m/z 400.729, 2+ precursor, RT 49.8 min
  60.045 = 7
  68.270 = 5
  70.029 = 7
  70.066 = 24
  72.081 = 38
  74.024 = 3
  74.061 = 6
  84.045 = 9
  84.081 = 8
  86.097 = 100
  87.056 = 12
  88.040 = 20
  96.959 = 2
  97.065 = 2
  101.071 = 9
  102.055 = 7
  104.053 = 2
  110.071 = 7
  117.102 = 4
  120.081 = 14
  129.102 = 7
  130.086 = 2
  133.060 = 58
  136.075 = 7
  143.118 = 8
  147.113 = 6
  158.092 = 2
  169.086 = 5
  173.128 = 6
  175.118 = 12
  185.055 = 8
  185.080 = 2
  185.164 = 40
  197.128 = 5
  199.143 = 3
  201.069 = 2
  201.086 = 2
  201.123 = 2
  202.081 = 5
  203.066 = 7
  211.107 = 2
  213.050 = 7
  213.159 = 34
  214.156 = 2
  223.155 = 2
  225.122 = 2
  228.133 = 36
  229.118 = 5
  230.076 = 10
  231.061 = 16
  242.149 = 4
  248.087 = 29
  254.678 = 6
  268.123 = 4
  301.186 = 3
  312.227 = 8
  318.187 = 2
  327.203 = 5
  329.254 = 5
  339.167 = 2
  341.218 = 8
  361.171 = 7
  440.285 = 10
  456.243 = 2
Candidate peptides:
#1 LVVQIDN (confidence 90%)
Modified residues: none
Elemental formula: C35H61N9O12
Calculated mass: 799.4440 Da
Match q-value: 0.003
Termini: one end was not made by the enzyme
Order not fixed by the main ion series: L1-V2
Assigned peaks: 86.097 is L/I immonium | 133.060 is y(1) | 185.164 is a(2) | 72.081 is V immonium | 228.133 is internal-VQ | 213.159 is b(2) | 248.087 is y(2) | 88.040 is D immonium | 231.061 is y(2)-NH3 | 87.056 is N immonium | 230.076 is y(2)-H2O | 440.285 is b(4) | 84.045 is Q-NH3 immonium | 101.071 is Q immonium | 312.227 is b(3) | 341.218 is internal-VQI | 361.171 is y(3) | 327.203 is internal-VVQ | 229.118 is internal-ID | 242.149 is internal-QI | 199.143 is internal-VV | 456.243 is internal-VQID | 201.123 is internal-ID-CO | 214.156 is internal-QI-CO

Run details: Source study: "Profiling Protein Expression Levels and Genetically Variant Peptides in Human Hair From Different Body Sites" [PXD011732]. Organism(s): Homo sapiens. The sample was digested using trypsin. Setup: Q Exactive, HCD.